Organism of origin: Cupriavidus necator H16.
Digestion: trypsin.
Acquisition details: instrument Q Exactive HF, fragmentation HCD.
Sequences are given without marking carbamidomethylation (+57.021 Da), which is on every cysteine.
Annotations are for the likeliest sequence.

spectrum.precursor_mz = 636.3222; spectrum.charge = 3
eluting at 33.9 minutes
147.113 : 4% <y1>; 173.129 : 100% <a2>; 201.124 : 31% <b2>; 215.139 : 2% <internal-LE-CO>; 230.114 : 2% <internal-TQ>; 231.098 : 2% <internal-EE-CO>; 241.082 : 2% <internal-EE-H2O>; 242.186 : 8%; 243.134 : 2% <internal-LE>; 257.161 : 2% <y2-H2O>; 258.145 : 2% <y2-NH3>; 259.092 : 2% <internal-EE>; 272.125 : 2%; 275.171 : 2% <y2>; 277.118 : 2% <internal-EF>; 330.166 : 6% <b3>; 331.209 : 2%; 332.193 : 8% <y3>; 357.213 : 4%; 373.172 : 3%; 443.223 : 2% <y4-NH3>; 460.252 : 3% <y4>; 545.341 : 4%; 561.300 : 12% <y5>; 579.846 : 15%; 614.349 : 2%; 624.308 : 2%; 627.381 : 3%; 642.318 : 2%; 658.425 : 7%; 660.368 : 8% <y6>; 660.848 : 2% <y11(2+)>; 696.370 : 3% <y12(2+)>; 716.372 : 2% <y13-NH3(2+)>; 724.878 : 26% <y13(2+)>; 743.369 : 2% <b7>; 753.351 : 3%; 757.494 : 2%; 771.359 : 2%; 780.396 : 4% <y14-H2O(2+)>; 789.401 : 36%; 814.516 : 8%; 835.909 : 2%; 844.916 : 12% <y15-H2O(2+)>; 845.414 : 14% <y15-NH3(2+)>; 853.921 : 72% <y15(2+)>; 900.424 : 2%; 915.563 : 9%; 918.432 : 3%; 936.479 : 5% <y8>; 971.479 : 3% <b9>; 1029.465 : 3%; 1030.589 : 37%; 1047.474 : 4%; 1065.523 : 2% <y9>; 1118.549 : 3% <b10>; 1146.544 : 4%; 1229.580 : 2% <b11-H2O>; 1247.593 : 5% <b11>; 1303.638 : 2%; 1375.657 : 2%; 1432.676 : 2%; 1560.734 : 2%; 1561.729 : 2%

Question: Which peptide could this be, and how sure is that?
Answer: SLEEGARVEFEVTQGQK
Match confidence: 0.99

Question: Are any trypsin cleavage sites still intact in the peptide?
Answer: 1, on the C-terminal side of R7.

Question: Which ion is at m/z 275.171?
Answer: Peak m/z 275.171 -> y2: the last 2 residues (QK), charge 1+.